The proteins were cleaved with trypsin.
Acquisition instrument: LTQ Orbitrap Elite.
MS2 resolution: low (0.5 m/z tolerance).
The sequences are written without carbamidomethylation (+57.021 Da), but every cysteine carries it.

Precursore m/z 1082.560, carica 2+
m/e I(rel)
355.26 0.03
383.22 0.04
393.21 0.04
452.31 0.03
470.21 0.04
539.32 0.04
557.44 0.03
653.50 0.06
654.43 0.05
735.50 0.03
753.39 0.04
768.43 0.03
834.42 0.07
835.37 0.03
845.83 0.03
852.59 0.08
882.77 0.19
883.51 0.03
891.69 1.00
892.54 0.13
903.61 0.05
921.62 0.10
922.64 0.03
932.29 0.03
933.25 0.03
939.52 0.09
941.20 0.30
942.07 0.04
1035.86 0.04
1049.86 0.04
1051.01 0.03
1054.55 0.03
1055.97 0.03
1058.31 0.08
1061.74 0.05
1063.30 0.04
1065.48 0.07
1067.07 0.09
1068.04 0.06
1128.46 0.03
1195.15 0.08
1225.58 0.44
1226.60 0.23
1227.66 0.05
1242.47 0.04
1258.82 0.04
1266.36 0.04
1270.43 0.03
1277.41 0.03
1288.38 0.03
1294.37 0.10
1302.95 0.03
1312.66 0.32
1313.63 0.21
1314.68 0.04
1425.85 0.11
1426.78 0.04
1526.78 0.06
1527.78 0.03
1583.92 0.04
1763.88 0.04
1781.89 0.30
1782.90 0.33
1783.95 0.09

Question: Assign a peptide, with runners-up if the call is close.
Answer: LAVVPTGTLSPNMDDFLFAR, confident

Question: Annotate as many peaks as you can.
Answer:
393.21 → y3+
653.50 → y5+
768.43 → y6+
883.51 → y7+
1128.46 → y9+
1225.58 → y10+
1312.66 → y11+
1425.85 → y12+
1526.78 → y13+
1583.92 → y14+
1781.89 → y16+
891.69 → y16++
941.20 → y17++
383.22 → b4+
852.59 → b9+
939.52 → b10+
1763.88 → y16-H2O+
921.62 → b10-H2O+
355.26 → a4+
452.31 → a5+
922.64 → b10-H2O+ isotope
1226.60 → y10+ isotope
1313.63 → y11+ isotope
1426.78 → y12+ isotope
1527.78 → y13+ isotope
1782.90 → y16+ isotope

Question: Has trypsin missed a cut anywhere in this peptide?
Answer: Missed cleavages: none.